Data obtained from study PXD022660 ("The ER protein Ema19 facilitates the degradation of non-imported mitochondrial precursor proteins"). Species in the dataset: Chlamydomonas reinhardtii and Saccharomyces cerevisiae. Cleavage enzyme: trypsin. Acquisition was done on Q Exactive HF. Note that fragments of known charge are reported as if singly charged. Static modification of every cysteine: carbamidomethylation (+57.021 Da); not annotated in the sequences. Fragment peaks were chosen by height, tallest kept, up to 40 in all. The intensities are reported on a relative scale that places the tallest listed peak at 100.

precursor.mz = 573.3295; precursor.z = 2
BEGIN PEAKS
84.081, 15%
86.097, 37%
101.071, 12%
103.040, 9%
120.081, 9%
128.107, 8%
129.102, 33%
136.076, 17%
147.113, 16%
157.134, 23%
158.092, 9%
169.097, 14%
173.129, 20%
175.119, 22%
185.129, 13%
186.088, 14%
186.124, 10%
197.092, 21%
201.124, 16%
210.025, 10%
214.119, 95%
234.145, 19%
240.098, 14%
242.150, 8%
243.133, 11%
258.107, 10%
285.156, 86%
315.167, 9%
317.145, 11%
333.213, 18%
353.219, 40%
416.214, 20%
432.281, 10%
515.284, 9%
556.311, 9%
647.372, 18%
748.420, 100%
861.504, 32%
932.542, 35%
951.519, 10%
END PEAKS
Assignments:
mz,ion
147.11,y1 +K
234.15,y2 +S
333.21,y3 +V
432.28,y4 +V
647.37,y6 +SQ
748.42,y7 +T
861.50,y8 +I
932.54,y9 +A
214.12,b2 +VN
285.16,b3 +A
129.10,y1-H2O
515.28,y10-NH3++
197.09,b2-NH3
186.12,a2
157.13,int(AI-CO)
158.09,int(NA-CO)
185.13,int(AI)
186.09,int(NA)
315.17,int(SQV)
317.15,int(TSQ)
416.21,int(TSQV)
84.08,imm K-NH3
86.10,imm L/I
101.07,imm Q
Rank 1: VNAITSQVVSK
Posterior probability: 0.99
Modifications: none
Calculated mass: 1144.6452 Da
Explained intensity: 74%
Bonds covered: 8 of 10
From protein: DNA-directed RNA polymerase I subunit RPA190 (RPA190, P10964)
Protein's organism: Saccharomyces cerevisiae
Observed mass: 1144.644 Da
Stretches of unproven order: V1-N2, S6-Q7